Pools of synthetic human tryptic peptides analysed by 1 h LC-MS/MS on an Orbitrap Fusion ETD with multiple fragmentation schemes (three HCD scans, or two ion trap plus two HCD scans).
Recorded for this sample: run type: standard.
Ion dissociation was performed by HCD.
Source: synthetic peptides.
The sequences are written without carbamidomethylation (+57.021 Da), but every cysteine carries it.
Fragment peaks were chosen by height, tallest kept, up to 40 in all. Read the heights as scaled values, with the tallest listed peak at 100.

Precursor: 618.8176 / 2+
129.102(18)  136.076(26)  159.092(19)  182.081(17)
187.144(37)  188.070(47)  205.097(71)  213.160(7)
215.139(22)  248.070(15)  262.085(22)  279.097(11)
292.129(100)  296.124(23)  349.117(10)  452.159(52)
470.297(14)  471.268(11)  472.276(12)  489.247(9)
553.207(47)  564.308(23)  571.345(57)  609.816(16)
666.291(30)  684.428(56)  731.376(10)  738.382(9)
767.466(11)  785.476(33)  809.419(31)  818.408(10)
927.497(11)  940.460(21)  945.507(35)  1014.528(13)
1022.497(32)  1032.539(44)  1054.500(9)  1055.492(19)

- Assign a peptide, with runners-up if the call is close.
  1) TLKEVLTCSW: very high

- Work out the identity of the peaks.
  292.129 y_2, 205.097 y_1, 571.345 b_5, 684.428 b_6, 452.159 y_3, 553.207 y_4, 1032.539 b_9, 187.144 a_2, 945.507 b_8, 785.476 b_7, 1022.497 y_8, 666.291 y_5, 215.139 b_2, 262.085 int(TC), 159.092 imm. W, 609.816 prec-H2O²⁺, 248.070 int(CS), 470.297 int(LKEV), 1014.528 b_9-H2O, 472.276 b_4, 927.497 b_8-H2O, 767.466 b_7-H2O, 349.117 int(TCS), 213.160 int(VL)
Another precursor seems to contribute: KYFADLAMNY, charge 2, m/z 618.29; its peaks: 182.081 y_1, 296.124 y_2, 738.382 b_6, 809.419 b_7, 940.460 b_8, 1054.500 b_9